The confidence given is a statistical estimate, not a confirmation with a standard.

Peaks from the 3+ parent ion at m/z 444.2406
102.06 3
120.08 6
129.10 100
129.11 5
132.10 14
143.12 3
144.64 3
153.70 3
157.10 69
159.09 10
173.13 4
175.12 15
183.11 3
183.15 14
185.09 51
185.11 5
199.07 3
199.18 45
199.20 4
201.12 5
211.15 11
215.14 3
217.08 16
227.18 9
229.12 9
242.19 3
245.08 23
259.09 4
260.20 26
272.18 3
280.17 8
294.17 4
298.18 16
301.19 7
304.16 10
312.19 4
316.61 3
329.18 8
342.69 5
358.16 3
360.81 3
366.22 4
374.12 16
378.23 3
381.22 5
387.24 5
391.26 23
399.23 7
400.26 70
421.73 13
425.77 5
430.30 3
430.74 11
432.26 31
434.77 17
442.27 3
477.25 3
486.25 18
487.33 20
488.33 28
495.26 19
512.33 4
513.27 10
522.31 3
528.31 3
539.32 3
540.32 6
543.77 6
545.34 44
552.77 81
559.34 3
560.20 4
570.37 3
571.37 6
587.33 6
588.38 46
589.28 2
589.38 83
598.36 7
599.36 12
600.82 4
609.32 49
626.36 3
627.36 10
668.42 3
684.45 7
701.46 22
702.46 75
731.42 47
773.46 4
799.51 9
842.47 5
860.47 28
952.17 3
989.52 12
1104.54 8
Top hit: LLDEEWLKER [confident, 99%]
Modifications: none
Mass error: +5.3 ppm
Matched intensity: 34%
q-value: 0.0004
Protein match: tRNA nucleotidyltransferase (CCA-adding enzyme) (SAMN02745219_01993, A0A1M6HEQ0)
Peak labels:
- 552.77: y8^2
- 609.32: y9^2
- 731.42: y5
- 199.18: a2
- 545.34: y4
- 432.26: y3
- 860.47: y6
- 495.26: y7^2
- 486.25: y7-H2O^2
- 374.12: int DEE
- 175.12: y1
- 421.73: y6-H2O^2
- 989.52: y7
- 430.74: y6^2
- 159.09: imm. W
- 304.16: y2
- 227.18: b2
- 1104.54: y8
- 543.77: y8-H2O^2
- 129.11: imm. R
- 842.47: y6-H2O
- 366.22: y5^2
- 102.06: imm. E
- 358.16: int LDE

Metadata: The material is from Desulfofundulus sp. TPOSR. Recorded for this sample: strain: TPOSR (DSM 110707); genome: GCF_011393055.1; material: cells; time: mid-exponential phase. The digestion used trypsin. Spectra from Orbitrap Exploris 480, fragmentation method HCD.